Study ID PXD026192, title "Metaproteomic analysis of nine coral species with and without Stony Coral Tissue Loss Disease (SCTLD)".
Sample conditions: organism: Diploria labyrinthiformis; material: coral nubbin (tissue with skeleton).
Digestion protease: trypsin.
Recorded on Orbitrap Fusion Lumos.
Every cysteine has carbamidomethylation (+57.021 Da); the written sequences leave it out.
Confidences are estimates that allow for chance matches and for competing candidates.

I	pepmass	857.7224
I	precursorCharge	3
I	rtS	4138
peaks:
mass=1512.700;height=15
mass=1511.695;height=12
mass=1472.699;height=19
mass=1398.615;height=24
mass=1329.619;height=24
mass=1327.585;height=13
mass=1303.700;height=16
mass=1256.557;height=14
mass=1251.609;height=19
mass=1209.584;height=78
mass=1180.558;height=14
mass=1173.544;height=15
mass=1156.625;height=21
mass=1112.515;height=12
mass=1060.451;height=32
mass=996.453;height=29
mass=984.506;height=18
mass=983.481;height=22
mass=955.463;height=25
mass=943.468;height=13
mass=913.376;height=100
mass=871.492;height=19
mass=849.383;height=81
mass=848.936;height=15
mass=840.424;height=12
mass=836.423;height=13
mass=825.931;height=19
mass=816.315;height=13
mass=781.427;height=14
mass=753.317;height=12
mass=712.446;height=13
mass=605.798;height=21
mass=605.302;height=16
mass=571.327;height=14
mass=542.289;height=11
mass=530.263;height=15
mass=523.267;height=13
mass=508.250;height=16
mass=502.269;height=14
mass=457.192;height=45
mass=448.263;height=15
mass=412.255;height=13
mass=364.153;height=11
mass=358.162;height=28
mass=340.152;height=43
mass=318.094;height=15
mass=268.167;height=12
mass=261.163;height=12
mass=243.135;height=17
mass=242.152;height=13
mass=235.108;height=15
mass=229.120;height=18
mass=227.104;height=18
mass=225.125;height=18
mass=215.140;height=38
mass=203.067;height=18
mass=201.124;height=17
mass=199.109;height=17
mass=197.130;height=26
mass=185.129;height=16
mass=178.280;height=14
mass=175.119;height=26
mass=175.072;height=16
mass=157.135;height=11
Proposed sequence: DSDSSAELSNHLASLFPEDSMYR
Confidence in the match: doubtful
Other possibilities: none
Ions assigned:
* 175.07 = a2+
* 175.12 = y1+
* 203.07 = b2+
* 318.09 = b3+
* 1327.59 = b13+